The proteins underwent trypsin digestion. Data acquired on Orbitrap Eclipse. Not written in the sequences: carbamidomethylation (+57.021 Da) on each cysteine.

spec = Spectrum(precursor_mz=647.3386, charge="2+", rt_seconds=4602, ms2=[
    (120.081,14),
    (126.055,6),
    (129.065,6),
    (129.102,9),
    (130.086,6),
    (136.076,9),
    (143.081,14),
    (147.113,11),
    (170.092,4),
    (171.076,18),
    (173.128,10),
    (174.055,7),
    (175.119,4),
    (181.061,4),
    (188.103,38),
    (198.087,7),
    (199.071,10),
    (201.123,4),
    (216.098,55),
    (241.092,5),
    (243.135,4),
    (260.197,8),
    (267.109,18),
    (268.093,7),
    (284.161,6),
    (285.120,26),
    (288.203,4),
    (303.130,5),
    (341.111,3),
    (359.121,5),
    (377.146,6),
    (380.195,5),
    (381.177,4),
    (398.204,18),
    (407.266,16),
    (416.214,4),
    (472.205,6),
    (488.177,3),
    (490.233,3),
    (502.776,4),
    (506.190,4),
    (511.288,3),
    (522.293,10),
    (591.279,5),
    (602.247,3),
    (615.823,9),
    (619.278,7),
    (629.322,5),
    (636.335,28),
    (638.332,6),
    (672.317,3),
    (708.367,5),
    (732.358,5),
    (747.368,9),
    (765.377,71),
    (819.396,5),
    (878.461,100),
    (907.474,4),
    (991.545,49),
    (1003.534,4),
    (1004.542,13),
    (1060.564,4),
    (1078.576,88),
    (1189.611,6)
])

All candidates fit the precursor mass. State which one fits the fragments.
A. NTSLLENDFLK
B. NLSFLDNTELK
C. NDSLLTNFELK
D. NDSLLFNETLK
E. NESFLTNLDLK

Choice A, NTSLLENDFLK. How many b and y ions does each candidate match? 12 for A, 2 for B, 2 for C, 2 for D and 3 for E.

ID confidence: near certain
Assignments:
* 878.461 = y7
* 1078.576 = y9
* 765.377 = y6
* 216.098 = b2
* 991.545 = y8
* 188.103 = a2
* 636.335 = y5
* 285.120 = b3-H2O
* 398.204 = b4-H2O
* 407.266 = y3
* 120.081 = imm. F
* 147.113 = y1
* 173.128 = internal SL-CO
* 522.293 = y4
* 199.071 = b2-NH3
* 747.368 = y6-H2O
* 129.102 = y1-H2O
* 260.197 = y2
* 198.087 = b2-H2O
* 130.086 = y1-NH3
* 377.146 = internal NDF
* 472.205 = internal LEND
* 638.332 = prec-H2O^2
* 359.121 = internal END
* 303.130 = b3
* 201.123 = internal SL
* 1060.564 = y9-H2O
* 506.190 = internal ENDF
* 243.135 = internal LE
* 416.214 = b4
* 490.233 = internal NDFL
* 341.111 = internal END-H2O
* 511.288 = b5-H2O